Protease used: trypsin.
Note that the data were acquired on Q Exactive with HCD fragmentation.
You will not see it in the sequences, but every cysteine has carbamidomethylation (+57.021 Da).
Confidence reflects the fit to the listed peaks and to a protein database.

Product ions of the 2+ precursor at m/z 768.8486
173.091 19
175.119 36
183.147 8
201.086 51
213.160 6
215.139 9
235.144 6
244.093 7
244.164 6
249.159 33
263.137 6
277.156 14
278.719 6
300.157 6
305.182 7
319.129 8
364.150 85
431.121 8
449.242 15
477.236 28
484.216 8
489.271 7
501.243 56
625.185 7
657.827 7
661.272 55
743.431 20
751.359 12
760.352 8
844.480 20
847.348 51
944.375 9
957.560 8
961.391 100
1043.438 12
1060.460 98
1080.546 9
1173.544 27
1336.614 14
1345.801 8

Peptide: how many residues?
Residues: 12.

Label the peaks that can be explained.
- y(1) +R, 175.119
- y(4) +PND, 501.243
- y(5) +C, 661.272
- y(6) +W, 847.348
- y(7) +N, 961.391
- y(8) +V, 1060.460
- y(9) +I, 1173.544
- y(10) +Y, 1336.614
- b(2) +AE, 201.086
- b(3) +Y, 364.150
- b(4) +I, 477.236
- y(4)-NH3, 484.216
- y(7)-NH3, 944.375
- y(8)-NH3, 1043.438
- a(2), 173.091
- a(4), 449.242
- int. IV, 213.160
- int. YI-CO, 249.159
- int. YI, 277.156

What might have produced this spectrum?
AEYIVNWCPNDR - 99%